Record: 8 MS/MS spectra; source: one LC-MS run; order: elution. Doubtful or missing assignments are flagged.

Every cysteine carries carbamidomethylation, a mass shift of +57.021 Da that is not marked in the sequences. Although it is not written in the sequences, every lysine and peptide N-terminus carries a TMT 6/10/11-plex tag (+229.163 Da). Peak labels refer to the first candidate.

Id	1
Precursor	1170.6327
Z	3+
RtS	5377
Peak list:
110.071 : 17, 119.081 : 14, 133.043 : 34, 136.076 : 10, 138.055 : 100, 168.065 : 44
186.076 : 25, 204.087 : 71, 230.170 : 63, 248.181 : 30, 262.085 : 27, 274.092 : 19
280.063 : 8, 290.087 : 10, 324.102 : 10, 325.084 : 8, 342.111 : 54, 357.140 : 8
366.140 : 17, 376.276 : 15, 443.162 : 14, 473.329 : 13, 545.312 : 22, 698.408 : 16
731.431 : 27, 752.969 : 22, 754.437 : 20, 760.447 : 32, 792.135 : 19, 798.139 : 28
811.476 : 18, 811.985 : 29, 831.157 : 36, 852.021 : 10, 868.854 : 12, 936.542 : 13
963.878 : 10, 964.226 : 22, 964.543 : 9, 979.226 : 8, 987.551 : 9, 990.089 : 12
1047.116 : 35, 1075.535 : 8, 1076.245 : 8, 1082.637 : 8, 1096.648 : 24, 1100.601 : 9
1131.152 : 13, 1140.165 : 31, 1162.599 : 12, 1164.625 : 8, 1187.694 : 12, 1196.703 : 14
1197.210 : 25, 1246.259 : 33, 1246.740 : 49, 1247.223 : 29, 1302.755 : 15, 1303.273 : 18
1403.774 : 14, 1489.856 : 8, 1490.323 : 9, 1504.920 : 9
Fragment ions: 133.043 (C(cam) immonium), 136.076 (Y immonium), 230.170 (cleaved tag), 324.102 (y2-H2O), 342.111 (y2), 443.162 (y3), 545.312 (b3), 752.969 (b8²⁺), 852.021 (b10²⁺), 990.089 (b12²⁺), 1047.116 (b13²⁺), 1096.648 (b14²⁺), 1131.152 (b15-H2O²⁺), 1140.165 (b15²⁺), 1187.694 (b16-H2O²⁺), 1196.703 (b16²⁺), 1197.210 (b16²⁺ isotope), 1489.856 (b22²⁺), 1504.920 (b8)
Best candidate: TVDKSTGKPTLYNVSLVLSDTASTCY at M+2
Confidence: 0.90
PTMs: only the fixed ones | Calculated monoisotopic mass: 3506.8787 Da | Intensity explained: 31% | Backbone bonds with an ion: 11 of 25

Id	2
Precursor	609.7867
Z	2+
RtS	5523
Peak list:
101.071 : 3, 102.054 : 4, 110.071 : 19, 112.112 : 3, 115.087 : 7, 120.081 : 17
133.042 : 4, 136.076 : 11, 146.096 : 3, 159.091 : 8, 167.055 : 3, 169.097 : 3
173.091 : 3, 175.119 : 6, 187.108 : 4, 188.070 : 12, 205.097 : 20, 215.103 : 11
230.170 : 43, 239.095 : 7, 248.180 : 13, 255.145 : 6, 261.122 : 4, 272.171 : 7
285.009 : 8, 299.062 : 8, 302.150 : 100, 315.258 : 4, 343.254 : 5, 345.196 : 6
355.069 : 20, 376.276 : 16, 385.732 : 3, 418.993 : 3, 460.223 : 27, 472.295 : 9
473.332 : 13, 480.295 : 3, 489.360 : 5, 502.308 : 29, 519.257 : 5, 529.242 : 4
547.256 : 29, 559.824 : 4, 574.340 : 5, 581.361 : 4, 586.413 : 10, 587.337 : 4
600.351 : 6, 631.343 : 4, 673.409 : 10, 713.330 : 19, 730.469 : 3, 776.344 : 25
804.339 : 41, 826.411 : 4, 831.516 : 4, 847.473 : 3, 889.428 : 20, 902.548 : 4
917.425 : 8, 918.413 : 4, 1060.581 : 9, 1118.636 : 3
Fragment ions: 133.042 (C(cam) immonium), 159.091 (W immonium), 205.097 (y1), 230.170 (cleaved tag), 302.150 (y2), 345.196 (b1), 460.223 (b2), 519.257 (a3), 529.242 (b3-H2O), 547.256 (b3), 776.344 (a5), 804.339 (b5), 889.428 (a6), 917.425 (b6)
Best candidate: DDSPCIPW
Confidence: 0.98
PTMs: only the fixed ones | Calculated monoisotopic mass: 1217.5590 Da | Precursor mass error: -0.1 ppm | Intensity explained: 48% | Backbone bonds with an ion: 6 of 7 | Protein: ferroxidase (CP, A0AAA9T0U0) | Taxon: Bos taurus | Termini: one end was not made by the enzyme

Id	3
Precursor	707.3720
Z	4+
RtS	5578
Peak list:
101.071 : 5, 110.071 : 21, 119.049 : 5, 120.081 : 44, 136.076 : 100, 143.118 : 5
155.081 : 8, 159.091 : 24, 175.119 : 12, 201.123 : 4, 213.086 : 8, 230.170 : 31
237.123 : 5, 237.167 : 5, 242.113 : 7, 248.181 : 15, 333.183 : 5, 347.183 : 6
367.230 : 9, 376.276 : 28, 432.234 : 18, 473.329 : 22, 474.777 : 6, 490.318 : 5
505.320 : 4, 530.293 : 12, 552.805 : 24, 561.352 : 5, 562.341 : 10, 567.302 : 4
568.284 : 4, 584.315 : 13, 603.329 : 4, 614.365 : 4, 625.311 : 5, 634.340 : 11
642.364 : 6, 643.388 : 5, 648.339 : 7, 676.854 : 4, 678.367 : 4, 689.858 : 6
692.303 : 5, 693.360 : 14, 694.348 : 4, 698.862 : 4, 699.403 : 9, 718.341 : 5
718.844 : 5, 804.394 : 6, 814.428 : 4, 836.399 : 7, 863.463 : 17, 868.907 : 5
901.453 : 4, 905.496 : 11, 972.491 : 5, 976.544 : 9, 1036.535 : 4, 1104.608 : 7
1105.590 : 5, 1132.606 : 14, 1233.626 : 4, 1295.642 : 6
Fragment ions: 110.071 (H immonium), 136.076 (Y immonium), 159.091 (W immonium), 230.170 (cleaved tag), 347.183 (b3²⁺), 367.230 (b1), 376.276 (y1), 432.234 (b5²⁺), 505.320 (y2), 530.293 (b2), 562.341 (y3), 568.284 (y8²⁺), 625.311 (y9²⁺), 693.360 (b3), 699.403 (y4), 718.341 (y10²⁺), 718.844 (y10²⁺ isotope), 804.394 (y12²⁺), 814.428 (y5), 863.463 (b5), 868.907 (y13²⁺), 901.453 (y6), 972.491 (y7), 976.544 (b6)
Best candidate: HYYIGIIETAWNYASDHGEK at M+1
Confidence: 0.90
PTMs: only the fixed ones | Calculated monoisotopic mass: 2824.4226 Da | Intensity explained: 52% | Backbone bonds with an ion: 17 of 19 | Protein: ferroxidase (CP, A0A3Q1NJB1) | Taxon: Bos taurus

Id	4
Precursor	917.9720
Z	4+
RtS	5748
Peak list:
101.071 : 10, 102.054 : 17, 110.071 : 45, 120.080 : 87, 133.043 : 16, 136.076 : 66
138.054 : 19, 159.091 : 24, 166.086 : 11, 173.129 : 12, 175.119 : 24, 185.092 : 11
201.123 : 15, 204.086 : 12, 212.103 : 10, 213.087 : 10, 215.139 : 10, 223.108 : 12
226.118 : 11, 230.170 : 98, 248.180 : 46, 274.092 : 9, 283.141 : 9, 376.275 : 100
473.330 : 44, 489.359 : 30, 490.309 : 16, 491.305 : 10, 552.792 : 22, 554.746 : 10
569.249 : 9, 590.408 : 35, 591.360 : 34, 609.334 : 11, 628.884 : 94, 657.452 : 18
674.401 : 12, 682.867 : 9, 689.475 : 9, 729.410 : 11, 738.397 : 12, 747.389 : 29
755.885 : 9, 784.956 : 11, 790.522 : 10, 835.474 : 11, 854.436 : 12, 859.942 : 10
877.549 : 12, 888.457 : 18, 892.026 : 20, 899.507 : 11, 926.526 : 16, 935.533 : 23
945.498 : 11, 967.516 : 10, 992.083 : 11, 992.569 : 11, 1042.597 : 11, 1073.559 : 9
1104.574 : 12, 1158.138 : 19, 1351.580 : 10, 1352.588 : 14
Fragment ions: 101.071 (Q immonium), 102.054 (E immonium), 110.071 (H immonium), 120.080 (F immonium), 230.170 (cleaved tag), 283.141 (internal PQG), 376.275 (y1), 490.309 (y2), 552.792 (b7²⁺), 591.360 (y3), 609.334 (b8²⁺), 674.401 (y4-CH4SO), 682.867 (b9²⁺), 738.397 (y4), 747.389 (b10²⁺), 854.436 (b5), 859.942 (b12²⁺), 888.457 (b13²⁺), 967.516 (b6), 1104.574 (b7)
Best candidate: HLQMDIHIFEPQGISFLETESTFM[Oxidation]TNK at M+1
Confidence: 0.99
PTMs: oxidation on M24 | Calculated monoisotopic mass: 3666.8468 Da | Intensity explained: 42% | Backbone bonds with an ion: 12 of 26 | Protein: Inter-alpha-trypsin inhibitor heavy chain H4 (ITIH4, Q3T052) | Taxon: Bos taurus

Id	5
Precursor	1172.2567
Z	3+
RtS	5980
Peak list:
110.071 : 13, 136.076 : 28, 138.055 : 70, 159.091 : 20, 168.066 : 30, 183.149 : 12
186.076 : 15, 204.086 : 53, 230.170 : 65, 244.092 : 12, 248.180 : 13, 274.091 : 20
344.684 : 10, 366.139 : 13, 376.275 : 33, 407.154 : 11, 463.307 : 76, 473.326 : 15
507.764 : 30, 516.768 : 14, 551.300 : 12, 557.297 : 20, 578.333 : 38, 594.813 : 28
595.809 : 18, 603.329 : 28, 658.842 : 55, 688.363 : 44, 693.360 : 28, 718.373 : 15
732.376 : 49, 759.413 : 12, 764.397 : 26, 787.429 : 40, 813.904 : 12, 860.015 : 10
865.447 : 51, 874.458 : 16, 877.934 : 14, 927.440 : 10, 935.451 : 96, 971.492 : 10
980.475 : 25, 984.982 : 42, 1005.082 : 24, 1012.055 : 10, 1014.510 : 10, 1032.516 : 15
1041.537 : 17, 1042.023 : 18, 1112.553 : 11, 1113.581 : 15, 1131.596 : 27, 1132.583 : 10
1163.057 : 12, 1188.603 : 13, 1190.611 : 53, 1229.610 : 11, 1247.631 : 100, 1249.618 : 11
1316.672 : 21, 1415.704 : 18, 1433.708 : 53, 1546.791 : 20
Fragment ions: 110.071 (H immonium), 136.076 (Y immonium), 159.091 (W immonium), 230.170 (cleaved tag), 244.092 (internal QD), 344.684 (b4²⁺), 376.275 (y1), 407.154 (internal YQD), 463.307 (y2), 507.764 (b8-H2O²⁺), 516.768 (b8²⁺), 551.300 (b3), 557.297 (b9-H2O²⁺), 578.333 (y3), 594.813 (b10²⁺), 595.809 (y9²⁺), 658.842 (b11²⁺), 688.363 (b4), 693.360 (y4), 732.376 (b12²⁺), 764.397 (y5), 787.429 (b5), 813.904 (b13²⁺), 865.447 (y6), 874.458 (b6), 877.934 (b14²⁺), 935.451 (b15²⁺), 980.475 (y7), 984.982 (b16²⁺), 1014.510 (b8-H2O), 1041.537 (b17²⁺), 1113.581 (b9-H2O), 1131.596 (b9), 1190.611 (y9), 1229.610 (y10-H2O), 1247.631 (y10), 1316.672 (b11), 1415.704 (y11-H2O), 1433.708 (y11), 1546.791 (y12)
Best candidate: FSSHVSGTVGQFYQDVLWGPLDTADDSK
Confidence: 0.75

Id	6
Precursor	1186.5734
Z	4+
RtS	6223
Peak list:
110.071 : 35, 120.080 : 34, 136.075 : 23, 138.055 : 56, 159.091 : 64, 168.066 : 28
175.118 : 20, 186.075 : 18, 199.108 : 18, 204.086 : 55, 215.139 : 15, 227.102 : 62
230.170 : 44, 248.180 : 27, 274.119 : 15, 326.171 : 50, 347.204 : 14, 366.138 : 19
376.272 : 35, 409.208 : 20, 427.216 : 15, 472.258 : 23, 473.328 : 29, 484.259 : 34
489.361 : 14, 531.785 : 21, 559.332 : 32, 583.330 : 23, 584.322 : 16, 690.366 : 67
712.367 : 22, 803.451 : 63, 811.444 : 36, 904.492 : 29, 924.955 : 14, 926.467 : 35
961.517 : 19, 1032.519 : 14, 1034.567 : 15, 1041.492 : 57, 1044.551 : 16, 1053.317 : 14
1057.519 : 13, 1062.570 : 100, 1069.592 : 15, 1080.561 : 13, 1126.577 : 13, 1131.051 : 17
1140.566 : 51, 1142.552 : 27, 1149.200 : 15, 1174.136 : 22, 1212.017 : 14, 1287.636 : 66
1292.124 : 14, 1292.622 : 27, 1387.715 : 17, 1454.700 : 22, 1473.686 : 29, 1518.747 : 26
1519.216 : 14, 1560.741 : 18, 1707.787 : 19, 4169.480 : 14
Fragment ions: 110.071 (H immonium), 120.080 (F immonium), 159.091 (W immonium), 175.118 (y1), 199.108 (internal TP), 215.139 (internal TL), 227.102 (internal PE), 230.170 (cleaved tag), 274.119 (internal SW), 326.171 (internal PEV), 347.204 (y3), 427.216 (internal TPEV), 484.259 (y4), 559.332 (b3), 583.330 (y5), 690.366 (b4), 712.367 (y6), 803.451 (b5), 811.444 (y7), 904.492 (b6), 926.467 (y8), 961.517 (b7), 1032.519 (y27³⁺), 1034.567 (a8), 1041.492 (y9), 1044.551 (b8-H2O), 1062.570 (b8), 1140.566 (y10), 1287.636 (y11), 1292.124 (b22²⁺), 1292.622 (b22²⁺ isotope), 1387.715 (b11), 1454.700 (b25²⁺), 1473.686 (y12), 1518.747 (b26²⁺), 1560.741 (y13), 1707.787 (y14)
Best candidate: DTLMITGTPEVTCVVVN[Deamidated]VGHDNPEVQFSWFVDDVEVHTAR
Confidence: 0.60
Other contenders: DTLMITGTPEVTCVVVNVGHDN[Deamidated]PEVQFSWFVDDVEVHTAR (confidence 0.25)

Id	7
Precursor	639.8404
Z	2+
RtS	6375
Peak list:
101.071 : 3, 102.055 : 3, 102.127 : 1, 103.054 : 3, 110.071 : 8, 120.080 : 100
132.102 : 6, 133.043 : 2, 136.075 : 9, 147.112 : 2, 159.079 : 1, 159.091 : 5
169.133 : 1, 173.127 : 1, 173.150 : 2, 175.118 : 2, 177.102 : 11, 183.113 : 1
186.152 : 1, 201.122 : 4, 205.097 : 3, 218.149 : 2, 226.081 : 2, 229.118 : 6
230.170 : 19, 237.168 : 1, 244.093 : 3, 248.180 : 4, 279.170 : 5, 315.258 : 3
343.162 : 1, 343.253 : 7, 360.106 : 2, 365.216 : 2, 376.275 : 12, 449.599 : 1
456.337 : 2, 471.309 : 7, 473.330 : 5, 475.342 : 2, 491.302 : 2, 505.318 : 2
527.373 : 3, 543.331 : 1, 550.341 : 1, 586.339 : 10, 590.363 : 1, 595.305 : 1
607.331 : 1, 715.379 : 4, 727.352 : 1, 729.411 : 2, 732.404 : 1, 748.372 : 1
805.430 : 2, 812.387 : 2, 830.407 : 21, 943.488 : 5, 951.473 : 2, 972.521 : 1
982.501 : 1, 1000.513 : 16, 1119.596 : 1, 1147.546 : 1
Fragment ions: 101.071 (Q immonium), 102.055 (E immonium), 120.080 (F immonium), 132.102 (y1), 177.102 (internal GF-CO), 201.122 (internal DL-CO), 205.097 (internal GF), 229.118 (internal DL), 230.170 (cleaved tag), 244.093 (internal QN[Deamidated]), 279.170 (y2), 315.258 (a1), 343.253 (b1), 360.106 (internal N[Deamidated]ED), 471.309 (b2), 586.339 (b3), 715.379 (b4), 830.407 (b5), 943.488 (b6), 972.521 (a7), 982.501 (b7-H2O), 1000.513 (b7)
Best candidate: LQN[Deamidated]EDLGFL
Confidence: 0.99
PTMs: deamidation on N3 | Calculated monoisotopic mass: 1277.6706 Da | Precursor mass error: -3.4 ppm | Intensity explained: 70% | Backbone bonds with an ion: 8 of 8 | Protein: Complement factor B (CFB, P81187) | Taxon: Bos taurus

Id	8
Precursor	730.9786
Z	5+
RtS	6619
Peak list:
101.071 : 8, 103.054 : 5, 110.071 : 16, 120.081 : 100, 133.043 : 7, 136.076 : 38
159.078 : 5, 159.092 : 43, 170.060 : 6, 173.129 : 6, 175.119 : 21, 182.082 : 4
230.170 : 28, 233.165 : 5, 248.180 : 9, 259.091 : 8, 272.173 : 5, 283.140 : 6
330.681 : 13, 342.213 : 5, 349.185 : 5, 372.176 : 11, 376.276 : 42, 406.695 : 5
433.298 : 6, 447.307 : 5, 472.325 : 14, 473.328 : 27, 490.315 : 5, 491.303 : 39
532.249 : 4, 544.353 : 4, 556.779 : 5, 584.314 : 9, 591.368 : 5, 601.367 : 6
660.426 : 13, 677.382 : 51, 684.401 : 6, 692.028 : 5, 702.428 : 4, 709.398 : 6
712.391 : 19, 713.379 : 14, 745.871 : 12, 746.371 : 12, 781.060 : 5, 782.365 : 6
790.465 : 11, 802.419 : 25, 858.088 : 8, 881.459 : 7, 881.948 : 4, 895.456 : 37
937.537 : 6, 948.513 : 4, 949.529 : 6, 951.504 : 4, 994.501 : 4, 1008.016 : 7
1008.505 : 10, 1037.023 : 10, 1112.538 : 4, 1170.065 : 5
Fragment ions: 101.071 (Q immonium), 110.071 (H immonium), 120.081 (F immonium), 159.092 (W immonium), 230.170 (cleaved tag), 283.140 (internal PQG), 330.681 (y3-NH3²⁺), 376.276 (y1), 406.695 (b5²⁺), 491.303 (y2), 677.382 (y3), 745.871 (b10²⁺), 746.371 (b10²⁺ isotope), 790.465 (y4), 802.419 (b11²⁺), 895.456 (b12²⁺), 937.537 (y5), 1008.016 (b14²⁺), 1170.065 (b18-H2O²⁺)
Best candidate: DGWHSWLIEHLWPQGPSTVDAAFLWDK at M+1
Confidence: 0.85
Other contenders: DGWHSWLIEHLWPQ[Deamidated]GPSTVDAAFLWDK (confidence 0.05)
PTMs: only the fixed ones | Calculated monoisotopic mass: 3648.8560 Da | Intensity explained: 56% | Backbone bonds with an ion: 10 of 26 | Protein: Hemopexin (HPX, A0A452DI25) | Taxon: Bos taurus

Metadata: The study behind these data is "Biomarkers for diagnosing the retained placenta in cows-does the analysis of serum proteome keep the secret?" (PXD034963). Taxon: Bos taurus. The sample: material: serum; time: 12-24 h after calving; mixed groups: retained placenta and physiologic puerperium samples plus pooled internal standard. The proteins had been digested by trypsin. Measured on Q Exactive.